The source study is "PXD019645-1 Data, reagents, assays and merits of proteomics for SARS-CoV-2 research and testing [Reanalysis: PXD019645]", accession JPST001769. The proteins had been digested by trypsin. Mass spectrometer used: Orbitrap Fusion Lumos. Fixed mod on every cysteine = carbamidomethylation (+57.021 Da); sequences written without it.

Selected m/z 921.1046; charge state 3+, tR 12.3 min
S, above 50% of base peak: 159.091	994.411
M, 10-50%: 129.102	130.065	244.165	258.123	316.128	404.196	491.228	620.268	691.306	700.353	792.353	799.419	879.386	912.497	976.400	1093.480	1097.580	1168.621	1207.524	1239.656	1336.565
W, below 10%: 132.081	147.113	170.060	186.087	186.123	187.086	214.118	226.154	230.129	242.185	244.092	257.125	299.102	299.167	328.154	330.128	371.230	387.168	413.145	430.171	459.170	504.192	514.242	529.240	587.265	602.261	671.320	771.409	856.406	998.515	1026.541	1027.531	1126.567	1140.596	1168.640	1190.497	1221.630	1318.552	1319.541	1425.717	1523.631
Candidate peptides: {"LKEVDDVLGGAAAWENVDSTAESCPK": "99%"}
Modifications: only the fixed ones; Molecular formula: C117H185N31O44S; Monoisotopic mass: 2760.2912 Da; Error: +0.3 ppm; Bond coverage: 21 of 25; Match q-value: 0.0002; Neutral mass: 2760.292 Da; Order taken from the database: L1-K2, V4-D6
Annotation: 129.102 y1-H2O | 147.113 y1 | 159.091 immonium W | 186.087 internal GGA | 186.123 internal NV-CO | 214.118 internal NV | 226.154 y2-H2O | 230.129 internal AW-CO | 242.185 b2 | 244.092 internal EN | 244.165 y2 | 257.125 internal GGAA | 258.123 internal AW | 316.128 internal WE | 330.128 internal VDD | 371.230 b3 | 387.168 y3-NH3 | 404.196 y3 | 430.171 internal WEN | 459.170 internal EVDD | 491.228 y4 | 529.240 internal WENV | 602.261 y5-H2O | 620.268 y5 | 691.306 y6 | 700.353 b6 | 792.353 y7 | 799.419 b7 | 879.386 y8 | 912.497 b8 | 976.400 y9-H2O | 994.411 y9 | 1026.541 b10 | 1093.480 y10 | 1097.580 b11 | 1168.621 b12 | 1190.497 y11-NH3 | 1207.524 y11 | 1239.656 b13 | 1318.552 y12-H2O | 1319.541 y12-NH3 | 1336.565 y12